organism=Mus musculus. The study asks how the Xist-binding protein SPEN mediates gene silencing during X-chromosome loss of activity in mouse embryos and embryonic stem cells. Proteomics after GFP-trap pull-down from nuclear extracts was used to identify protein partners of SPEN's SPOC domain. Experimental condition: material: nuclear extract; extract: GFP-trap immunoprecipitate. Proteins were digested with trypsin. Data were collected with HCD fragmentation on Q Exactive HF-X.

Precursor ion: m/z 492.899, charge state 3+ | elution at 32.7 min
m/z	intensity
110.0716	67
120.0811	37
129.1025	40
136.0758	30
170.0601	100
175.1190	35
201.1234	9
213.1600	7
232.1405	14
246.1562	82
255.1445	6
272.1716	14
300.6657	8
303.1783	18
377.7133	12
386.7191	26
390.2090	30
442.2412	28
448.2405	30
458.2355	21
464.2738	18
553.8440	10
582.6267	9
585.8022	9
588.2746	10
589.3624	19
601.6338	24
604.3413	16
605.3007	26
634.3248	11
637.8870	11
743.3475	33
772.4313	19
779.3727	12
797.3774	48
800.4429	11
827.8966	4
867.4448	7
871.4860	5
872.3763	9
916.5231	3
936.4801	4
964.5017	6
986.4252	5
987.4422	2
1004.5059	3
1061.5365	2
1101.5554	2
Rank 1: GRLDWDENTSAGR, 99%
Monoisotopic mass: 1475.6753 Da; Share of listed intensity explained: 21%; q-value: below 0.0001; Precursor neutral mass: 1475.675 Da; Residues the ladder does not order: G1-D4, W5-D6
Ion assignments: 175.12: y1, 232.14: y2, 303.18: y3, 390.21: y4, 442.24: b4, 588.27: y6-NH3, 605.30: y6, 743.35: b6, 986.43: b8